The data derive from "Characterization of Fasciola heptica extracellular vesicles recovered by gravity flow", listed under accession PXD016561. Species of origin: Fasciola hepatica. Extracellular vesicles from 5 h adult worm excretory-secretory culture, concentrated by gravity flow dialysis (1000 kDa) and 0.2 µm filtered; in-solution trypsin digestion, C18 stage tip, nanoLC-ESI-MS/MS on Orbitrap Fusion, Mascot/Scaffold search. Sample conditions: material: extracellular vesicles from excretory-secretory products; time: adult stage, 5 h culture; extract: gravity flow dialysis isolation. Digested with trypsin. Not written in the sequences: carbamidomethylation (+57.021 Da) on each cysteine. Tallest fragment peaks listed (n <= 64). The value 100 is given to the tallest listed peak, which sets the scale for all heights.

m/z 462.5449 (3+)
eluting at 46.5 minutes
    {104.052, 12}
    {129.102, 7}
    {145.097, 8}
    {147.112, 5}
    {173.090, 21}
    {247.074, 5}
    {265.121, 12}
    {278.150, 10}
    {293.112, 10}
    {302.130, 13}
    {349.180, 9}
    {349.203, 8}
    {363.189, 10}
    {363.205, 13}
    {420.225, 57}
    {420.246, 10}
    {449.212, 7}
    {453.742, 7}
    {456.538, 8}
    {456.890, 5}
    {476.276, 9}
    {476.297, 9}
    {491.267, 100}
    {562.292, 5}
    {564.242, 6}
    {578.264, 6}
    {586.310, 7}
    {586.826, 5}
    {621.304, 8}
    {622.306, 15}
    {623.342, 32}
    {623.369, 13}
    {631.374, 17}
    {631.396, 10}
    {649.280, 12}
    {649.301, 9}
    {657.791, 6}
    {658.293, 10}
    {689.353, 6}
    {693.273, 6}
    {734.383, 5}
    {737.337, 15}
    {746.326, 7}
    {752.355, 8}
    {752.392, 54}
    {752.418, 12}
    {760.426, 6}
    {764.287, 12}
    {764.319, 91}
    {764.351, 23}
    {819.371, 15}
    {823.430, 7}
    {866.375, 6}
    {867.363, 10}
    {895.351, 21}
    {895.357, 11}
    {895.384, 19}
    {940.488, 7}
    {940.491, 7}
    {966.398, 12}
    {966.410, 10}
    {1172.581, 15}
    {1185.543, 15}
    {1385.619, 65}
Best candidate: AERYEDMAAAMK, almost certain
Molecular formula: C57H92N16O20S2; Monoisotopic mass: 1384.6115 Da; Explained intensity: 54%; Measured neutral mass: 1384.613 Da
Identified fragments:
491.267	y5+
764.319	b6+
1385.619	precursor+
420.225	y4+
173.090	a2+
1185.543	y10+
622.306	y6+
737.337	y7+
966.398	b8+
104.052	Imm-M
265.121	internal-YE-CO
649.280	y11-NH3++
895.357	b7+
278.150	y2+
293.112	internal-YE
867.363	a7+
649.301	b5+
456.538	precursor-H2O+++
129.102	y1-H2O+
449.212	internal-ERY
564.242	internal-RYED
866.375	y8+
657.791	y11++
147.112	y1+
247.074	internal-DM